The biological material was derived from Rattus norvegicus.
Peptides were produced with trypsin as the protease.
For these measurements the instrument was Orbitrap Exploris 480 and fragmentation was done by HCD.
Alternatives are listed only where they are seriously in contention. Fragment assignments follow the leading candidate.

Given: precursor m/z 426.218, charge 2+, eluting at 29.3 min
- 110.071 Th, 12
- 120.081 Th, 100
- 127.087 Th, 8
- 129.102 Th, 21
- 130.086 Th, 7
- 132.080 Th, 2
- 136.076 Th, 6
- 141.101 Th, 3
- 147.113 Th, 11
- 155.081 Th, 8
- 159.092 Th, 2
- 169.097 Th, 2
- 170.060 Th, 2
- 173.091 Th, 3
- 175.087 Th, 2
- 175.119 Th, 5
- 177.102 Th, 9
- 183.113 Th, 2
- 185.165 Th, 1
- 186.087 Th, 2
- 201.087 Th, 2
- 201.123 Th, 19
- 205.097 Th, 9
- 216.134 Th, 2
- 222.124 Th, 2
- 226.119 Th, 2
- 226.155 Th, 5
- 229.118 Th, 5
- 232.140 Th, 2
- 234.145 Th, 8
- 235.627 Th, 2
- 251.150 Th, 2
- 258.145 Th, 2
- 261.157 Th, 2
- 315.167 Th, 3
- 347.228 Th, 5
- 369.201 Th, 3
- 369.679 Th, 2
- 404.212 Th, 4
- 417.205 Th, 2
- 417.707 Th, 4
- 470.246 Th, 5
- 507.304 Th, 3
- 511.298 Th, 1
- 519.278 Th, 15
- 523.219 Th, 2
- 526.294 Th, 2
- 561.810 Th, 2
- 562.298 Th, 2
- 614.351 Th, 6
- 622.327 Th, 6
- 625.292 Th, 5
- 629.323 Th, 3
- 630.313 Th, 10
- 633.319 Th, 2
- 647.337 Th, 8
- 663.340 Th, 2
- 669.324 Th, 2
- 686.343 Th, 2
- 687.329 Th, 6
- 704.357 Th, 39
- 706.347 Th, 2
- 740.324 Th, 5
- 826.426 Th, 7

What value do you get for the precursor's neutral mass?
850.421 Da [(m/z − 1.00728) × 2].

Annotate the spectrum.
y1 147.113, y2 234.145, y3 347.228, y5 519.278, y6 647.337, y7 704.357, b2 205.097, y1-H2O 129.102, y1-NH3 130.086, y2-H2O 216.134, y6-H2O 629.323, y6-NH3 630.313, y6-H2O++ 315.167, y7-H2O 686.343, y7-NH3 687.329, a2 177.102, precursor-NH3++ 417.707, int. LS-H2O 183.113, int. GQ 186.087, int. LS 201.123, int. DL 229.118, immonium F 120.081

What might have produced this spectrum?
FGQGDLSK
How sure: 99%
Apparently also in the isolation window: GPAPKPDPLAGEK (3+, m/z 426.24): b2 155.081, b3 226.119, y4 404.212, y6 614.351, y8 826.426